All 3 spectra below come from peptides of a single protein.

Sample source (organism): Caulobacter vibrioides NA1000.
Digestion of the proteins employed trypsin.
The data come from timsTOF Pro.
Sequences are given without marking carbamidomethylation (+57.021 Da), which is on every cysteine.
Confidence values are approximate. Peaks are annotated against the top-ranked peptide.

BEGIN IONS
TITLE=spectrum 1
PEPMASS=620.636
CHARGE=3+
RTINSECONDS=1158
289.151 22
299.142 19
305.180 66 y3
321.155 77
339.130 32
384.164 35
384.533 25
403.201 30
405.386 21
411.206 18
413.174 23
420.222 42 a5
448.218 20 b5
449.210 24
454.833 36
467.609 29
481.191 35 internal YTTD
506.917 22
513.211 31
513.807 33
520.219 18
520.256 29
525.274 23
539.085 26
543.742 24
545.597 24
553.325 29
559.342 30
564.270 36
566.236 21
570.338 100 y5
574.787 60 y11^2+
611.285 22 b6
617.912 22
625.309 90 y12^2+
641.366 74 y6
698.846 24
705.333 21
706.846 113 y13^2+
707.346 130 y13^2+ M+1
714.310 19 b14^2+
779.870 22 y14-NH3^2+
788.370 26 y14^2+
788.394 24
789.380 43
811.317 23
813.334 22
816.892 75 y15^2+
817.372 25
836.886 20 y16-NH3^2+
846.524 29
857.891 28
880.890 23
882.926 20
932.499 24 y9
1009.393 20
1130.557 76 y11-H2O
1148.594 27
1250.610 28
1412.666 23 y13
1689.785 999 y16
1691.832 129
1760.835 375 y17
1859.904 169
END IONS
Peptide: VAGGYYTTDGFSAHKTGK - 99%

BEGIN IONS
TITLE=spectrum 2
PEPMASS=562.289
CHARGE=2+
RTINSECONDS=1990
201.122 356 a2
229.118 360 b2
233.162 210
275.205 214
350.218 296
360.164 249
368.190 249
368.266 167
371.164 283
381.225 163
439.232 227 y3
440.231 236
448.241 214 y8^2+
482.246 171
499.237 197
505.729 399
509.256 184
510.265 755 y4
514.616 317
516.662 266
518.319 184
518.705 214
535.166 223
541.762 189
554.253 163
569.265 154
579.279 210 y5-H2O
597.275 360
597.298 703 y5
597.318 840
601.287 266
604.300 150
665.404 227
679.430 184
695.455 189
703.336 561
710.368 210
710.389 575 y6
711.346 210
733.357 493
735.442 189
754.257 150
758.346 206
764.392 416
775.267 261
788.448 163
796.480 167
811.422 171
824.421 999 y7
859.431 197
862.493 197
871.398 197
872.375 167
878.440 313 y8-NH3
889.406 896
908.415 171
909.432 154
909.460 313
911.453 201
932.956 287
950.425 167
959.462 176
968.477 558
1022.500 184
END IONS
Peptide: DLANLSATYR - 99%

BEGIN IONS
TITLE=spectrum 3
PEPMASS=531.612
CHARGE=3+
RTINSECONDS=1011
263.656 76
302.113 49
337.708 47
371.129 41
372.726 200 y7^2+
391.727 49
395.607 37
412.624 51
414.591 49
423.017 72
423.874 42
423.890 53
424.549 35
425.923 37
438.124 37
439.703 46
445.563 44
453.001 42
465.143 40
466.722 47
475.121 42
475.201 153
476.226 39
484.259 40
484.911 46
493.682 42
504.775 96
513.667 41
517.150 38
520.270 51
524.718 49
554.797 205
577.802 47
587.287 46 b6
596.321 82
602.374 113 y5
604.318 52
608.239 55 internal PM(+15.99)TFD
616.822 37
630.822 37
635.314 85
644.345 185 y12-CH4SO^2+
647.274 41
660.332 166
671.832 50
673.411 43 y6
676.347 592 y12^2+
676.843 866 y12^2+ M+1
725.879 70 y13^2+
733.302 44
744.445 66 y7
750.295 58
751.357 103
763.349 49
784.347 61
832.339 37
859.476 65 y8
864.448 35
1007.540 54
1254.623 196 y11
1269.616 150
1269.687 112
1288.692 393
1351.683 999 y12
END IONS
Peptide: AAVPM(+15.99)TFDAAGKNKR - 99%

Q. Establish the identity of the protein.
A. Vitamin B12 receptor (CCNA_01826, A0A0H3C7I0).

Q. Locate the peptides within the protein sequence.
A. VAGGYYTTDGFSAHKTGK (206-223), AAVPMTFDAAGKNKR (312-326), DLANLSATYR (561-570).

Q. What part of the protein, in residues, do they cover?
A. 7% coverage, from 43 of 650 residues.